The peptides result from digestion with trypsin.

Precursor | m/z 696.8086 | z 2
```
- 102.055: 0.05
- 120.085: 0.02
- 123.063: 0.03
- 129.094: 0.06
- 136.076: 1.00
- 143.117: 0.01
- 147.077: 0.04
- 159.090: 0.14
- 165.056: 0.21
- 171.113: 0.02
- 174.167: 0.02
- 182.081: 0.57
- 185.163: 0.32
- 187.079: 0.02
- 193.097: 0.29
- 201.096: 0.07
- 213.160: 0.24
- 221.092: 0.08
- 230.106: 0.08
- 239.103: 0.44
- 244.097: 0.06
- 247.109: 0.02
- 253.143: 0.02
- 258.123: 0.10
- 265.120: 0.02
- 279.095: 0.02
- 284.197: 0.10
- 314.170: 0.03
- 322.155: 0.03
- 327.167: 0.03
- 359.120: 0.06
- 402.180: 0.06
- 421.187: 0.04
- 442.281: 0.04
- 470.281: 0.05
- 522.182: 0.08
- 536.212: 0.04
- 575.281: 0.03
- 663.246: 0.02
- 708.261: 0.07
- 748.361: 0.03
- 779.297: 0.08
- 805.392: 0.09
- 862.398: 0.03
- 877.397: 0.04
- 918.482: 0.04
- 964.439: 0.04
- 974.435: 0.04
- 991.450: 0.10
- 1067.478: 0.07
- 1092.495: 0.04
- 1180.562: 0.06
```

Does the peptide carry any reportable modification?
None to report.

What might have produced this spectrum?
  LVAWYDNEYGY - almost certain

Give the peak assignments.
136.076 imm Y, 182.081 y1, 239.103 y2, 185.163 a2, 213.160 b2, 159.090 imm W, 284.197 b3, 258.123 int AW, 991.450 b8, 221.092 y2-H2O, 522.182 int YDNE, 359.120 int DNE, 102.055 imm E, 470.281 b4, 442.281 a4, 421.187 int AWY, 536.212 int AWYD, 974.435 b8-NH3, 862.398 b7, 748.361 b6, 171.113 int VA, 279.095 int YD, 143.117 int VA-CO

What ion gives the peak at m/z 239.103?
m/z 239.103 is labelled y2, which refers to the last 2 residues (GY), charge 1+.

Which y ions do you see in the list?
y1 and y2.

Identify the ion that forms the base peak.
The ion observed at m/z 136.076 is imm Y. It represents the immonium ion of tyrosine.

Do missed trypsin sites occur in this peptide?
No site was missed.